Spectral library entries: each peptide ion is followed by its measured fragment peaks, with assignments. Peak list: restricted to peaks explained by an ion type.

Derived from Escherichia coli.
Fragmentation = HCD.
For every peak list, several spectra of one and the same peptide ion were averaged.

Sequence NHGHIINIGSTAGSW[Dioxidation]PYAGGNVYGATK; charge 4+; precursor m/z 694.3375
129.102 <23%> y1-H2O
136.076 <19%> imm Y
147.113 <10%> y1
186.125 <8%> NV-CO internal
214.119 <7%> NV internal
233.129 <61%> PY-CO internal
248.160 <8%> y2
252.109 <6%> b2
261.124 <12%> PY internal
376.219 <15%> y4
393.705 <27%> b7++
446.194 <10%> b4
450.246 <12%> b8++
478.756 <13%> b9++
522.273 <8%> b10++
539.282 <23%> y5
559.276 <18%> b5
563.792 <25%> b11-H2O++
572.798 <6%> b11++
599.303 <40%> y12++
608.317 <9%> b12++
636.826 <17%> b13++
671.337 <15%> b14-H2O++
672.354 <19%> b6
680.346 <20%> b14++
786.400 <16%> b7
789.375 <30%> b15++
809.419 <15%> y8
866.437 <100%> y9
899.485 <18%> b8
937.473 <61%> y10
956.510 <8%> b9
1100.538 <12%> y11
1197.591 <29%> y12
Certainty: firm